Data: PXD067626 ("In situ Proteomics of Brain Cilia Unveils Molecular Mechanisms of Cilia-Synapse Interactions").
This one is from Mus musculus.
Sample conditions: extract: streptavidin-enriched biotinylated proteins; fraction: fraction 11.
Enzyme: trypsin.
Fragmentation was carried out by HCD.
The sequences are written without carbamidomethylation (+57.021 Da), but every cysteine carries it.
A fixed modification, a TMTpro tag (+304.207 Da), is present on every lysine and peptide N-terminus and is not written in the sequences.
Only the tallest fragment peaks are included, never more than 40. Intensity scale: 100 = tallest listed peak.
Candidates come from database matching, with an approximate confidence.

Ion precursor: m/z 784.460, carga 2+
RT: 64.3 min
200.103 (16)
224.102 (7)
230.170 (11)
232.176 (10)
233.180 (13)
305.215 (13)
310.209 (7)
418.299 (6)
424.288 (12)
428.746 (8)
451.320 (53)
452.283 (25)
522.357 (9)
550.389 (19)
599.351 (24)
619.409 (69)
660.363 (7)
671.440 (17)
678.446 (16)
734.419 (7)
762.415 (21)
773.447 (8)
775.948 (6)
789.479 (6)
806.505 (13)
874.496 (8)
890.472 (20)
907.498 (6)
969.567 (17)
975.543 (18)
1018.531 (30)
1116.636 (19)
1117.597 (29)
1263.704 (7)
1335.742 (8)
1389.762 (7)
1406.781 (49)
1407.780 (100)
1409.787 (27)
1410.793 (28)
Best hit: FFYQQVK (confidence 99%)
Modifications: only the fixed ones; Chemical formula: C64[13C]14H116N12[15N]4O17; Monoisotopic mass: 1566.9055 Da; Explained intensity: 43%; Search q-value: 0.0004; Taxon: Mus musculus; Peptide ends: one end was not made by the enzyme; Order not fixed by the main ion series: none
Fragment matches: tag ion = 305.215; a1+ = 424.288; y1+ = 451.320; b1+ = 452.283; y2+ = 550.389; b2+ = 599.351; y3+ = 678.446; a3+ = 734.419; b3+ = 762.415; parent-NH3++ = 775.948; y4-NH3+ = 789.479; y4+ = 806.505; b4+ = 890.472; y5+ = 969.567; b5+ = 1018.531; y6+ = 1116.636; b6+ = 1117.597